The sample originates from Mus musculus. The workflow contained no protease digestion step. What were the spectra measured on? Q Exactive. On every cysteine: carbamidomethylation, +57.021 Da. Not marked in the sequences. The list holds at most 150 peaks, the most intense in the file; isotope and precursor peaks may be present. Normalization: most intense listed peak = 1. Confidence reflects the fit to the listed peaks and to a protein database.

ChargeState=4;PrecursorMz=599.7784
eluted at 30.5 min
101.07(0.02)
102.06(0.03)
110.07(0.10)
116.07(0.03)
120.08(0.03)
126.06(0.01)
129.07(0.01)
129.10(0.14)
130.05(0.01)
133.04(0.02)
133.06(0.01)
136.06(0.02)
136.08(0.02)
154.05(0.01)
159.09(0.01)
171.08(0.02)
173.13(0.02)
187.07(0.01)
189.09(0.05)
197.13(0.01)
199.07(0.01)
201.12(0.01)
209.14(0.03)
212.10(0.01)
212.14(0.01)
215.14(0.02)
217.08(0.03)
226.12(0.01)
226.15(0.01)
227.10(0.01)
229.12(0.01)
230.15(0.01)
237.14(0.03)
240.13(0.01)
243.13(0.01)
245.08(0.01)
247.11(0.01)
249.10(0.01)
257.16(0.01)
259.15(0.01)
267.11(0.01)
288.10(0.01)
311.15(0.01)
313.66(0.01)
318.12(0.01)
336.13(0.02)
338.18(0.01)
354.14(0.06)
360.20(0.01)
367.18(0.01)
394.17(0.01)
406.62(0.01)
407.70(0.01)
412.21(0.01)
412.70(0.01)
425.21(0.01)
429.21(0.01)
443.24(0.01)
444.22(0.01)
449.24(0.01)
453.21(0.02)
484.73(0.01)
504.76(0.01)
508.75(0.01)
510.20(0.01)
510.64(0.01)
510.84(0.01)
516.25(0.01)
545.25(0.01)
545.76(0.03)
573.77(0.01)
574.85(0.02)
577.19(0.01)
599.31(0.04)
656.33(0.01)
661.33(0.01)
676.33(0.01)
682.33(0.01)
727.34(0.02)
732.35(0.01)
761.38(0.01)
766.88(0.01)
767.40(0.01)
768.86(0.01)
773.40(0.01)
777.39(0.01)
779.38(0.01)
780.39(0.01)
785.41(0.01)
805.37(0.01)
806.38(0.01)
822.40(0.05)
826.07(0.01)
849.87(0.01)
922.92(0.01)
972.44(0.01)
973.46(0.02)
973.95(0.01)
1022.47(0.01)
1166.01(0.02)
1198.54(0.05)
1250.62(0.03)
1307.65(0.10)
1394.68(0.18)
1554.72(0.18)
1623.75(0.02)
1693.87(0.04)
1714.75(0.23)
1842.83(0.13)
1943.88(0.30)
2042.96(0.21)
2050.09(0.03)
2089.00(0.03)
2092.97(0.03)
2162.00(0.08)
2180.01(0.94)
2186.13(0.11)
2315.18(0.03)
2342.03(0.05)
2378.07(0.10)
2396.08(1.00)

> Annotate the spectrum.
510.20 (y4), 822.40 (y6), 1250.62 (y10), 1307.65 (y11), 1394.68 (y12), 1554.72 (y13), 1714.75 (y14), 1842.83 (y15), 1943.88 (y16), 972.44 (y16++), 2042.96 (y17), 2180.01 (y18), 727.34 (y18+++), 545.76 (y18++++), 217.08 (b2), 354.14 (b3), 453.21 (b4), 805.37 (y6-NH3), 2162.00 (y18-H2O), 199.07 (b2-H2O), 336.13 (b3-H2O), 189.09 (a2), 425.21 (a4), 1198.54 (p++), 2396.08 (p), 173.13 (int VT-CO), 201.12 (int VT), 209.14 (int HV-CO), 212.14 (int TK-H2O), 229.12 (int VE), 230.15 (int TK), 237.14 (int HV), 249.10 (int EH-H2O), 267.11 (int EH), 102.06 (imm(E)), 110.07 (imm(H)), 120.08 (imm(F)), 133.04 (imm(C(cam))), 806.38 (y6-NH3 isotope)

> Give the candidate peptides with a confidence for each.
  SEHVTKCCSGSLVERRPCFS [99%]